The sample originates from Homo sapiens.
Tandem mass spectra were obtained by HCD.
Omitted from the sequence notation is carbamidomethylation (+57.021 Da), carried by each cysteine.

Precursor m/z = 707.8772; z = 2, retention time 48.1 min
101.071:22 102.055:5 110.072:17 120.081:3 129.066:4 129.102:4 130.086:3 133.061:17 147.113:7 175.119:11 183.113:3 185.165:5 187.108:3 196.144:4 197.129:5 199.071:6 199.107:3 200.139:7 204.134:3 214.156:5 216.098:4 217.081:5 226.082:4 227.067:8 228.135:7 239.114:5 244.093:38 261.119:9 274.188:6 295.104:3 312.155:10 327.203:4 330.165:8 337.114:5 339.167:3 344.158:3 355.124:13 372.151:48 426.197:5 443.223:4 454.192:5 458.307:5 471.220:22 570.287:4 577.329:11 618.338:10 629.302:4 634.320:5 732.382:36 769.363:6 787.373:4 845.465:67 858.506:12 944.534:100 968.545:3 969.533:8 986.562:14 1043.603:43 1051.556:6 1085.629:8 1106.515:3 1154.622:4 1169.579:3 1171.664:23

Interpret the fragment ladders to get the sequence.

At charge 2+, a precursor m/z of 707.8772 gives a neutral mass of 1413.740 Da.

y series from the C-terminal end, starting value H2O + H+ (19.018):
y1 175.119: +156.101 = R
y2 274.188: +99.069 = V
y4 458.307: +184.119 = a gap, perhaps A + L/I
y5 618.338: +160.031 = C(+57.02)
y6 732.382: +114.044 = N
y7 845.465: +113.083 = L/I
y8 944.534: +99.069 = V
y9 1043.603: +99.069 = V
y10 1171.664: +128.061 = Q
Whole peptide (MH+) minus the last y ion: 243.08 = a gap, perhaps D + Q, or E + N, or G + W

Take a proton (1.007) as the start and read the b series from the N-terminus:
b2 244.093: +243.086 = a gap, perhaps D + Q, or E + N, or G + W
b3 372.151: +128.058 = Q
b4 471.220: +99.069 = V
b5 570.287: +99.067 = V

Partial sequence: [243.086]QVVLNC[184.119]VR. Mass does not tell L from I, so L stands for either.

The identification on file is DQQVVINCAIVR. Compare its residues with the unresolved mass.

The gap of 243.086 is DQ, calculated 243.086.
The gap of 184.119 is AI, calculated 184.121.
Its calculated mass is 1413.740 Da, and the precursor gives 1413.740.

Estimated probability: 99%
Fragment annotation: 175.119 y1 | 274.188 y2 | 458.307 y4 | 618.338 y5 | 732.382 y6 | 845.465 y7 | 944.534 y8 | 1043.603 y9 | 1171.664 y10 | 244.093 b2 | 372.151 b3 | 471.220 b4 | 570.287 b5 | 226.082 b2-H2O | 227.067 b2-NH3 | 355.124 b3-NH3 | 454.192 b4-NH3 | 216.098 a2 | 344.158 a3 | 443.223 a4 | 200.139 internal-QV-CO | 228.135 internal-QV | 327.203 internal-QVV | 101.071 imm Q